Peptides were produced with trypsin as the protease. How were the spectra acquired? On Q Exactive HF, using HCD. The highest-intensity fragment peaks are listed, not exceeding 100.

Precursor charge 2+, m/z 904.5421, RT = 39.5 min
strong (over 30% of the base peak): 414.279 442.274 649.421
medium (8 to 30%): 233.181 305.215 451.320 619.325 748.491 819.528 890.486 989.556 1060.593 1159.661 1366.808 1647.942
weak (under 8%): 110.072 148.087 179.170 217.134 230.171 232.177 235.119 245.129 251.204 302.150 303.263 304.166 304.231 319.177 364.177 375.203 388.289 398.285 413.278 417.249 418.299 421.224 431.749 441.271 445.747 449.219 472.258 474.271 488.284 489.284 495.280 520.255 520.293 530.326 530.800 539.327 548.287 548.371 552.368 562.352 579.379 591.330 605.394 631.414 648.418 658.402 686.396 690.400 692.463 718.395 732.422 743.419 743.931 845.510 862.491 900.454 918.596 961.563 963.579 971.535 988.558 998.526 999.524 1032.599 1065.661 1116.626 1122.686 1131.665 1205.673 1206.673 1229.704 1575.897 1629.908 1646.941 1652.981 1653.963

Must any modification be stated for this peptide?
Yes, this peptide has a TMTpro tag on the N-terminus and a TMTpro tag on K11.

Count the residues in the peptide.
A total of 11 residues.

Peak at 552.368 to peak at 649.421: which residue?
Subtraction gives 97.053, which matches the residue mass of proline (P) (97.053).

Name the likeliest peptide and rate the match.
  [+304.2071]-HPFGFVAVPTK[+304.2071] (confidence 99%)

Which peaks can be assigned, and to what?
649.421 y3; 442.274 b1; 414.279 a1; 451.320 y1; 1060.593 b7; 1159.661 b8; 619.325 internal PFGFVA; 305.215 cleaved tag; 748.491 y4; 989.556 b6; 1366.808 y10; 890.486 b5; 819.528 y5; 449.219 internal PFGF; 686.396 b3; 548.287 internal PFGFV; 862.491 a5; 743.419 b4; 1131.665 a8; 658.402 a3; 918.596 y6; 552.368 y2; 302.150 internal PFG; 961.563 a6; 1122.686 y8; 631.414 y3-H2O; 375.203 internal GFVA; 539.327 b2; 417.249 internal FVAV; 495.280 b6++; 304.166 internal GFV; 530.800 b7++; 245.129 internal PF; 110.072 Imm-H; 1065.661 y7; 1032.599 a7; 445.747 b5++; 217.134 internal PF-CO

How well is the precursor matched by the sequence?
From the calculated m/z, 904.5394, an error of +3.0 ppm follows.

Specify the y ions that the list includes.
y1, y2, y3, y4, y5, y6, y7, y8 and y10.

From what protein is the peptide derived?
SUMO-conjugating enzyme UBC9 (UBE2I, P63279), residues 20 to 30.

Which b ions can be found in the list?
b1, b2, b3, b4, b5, b6, b7 and b8.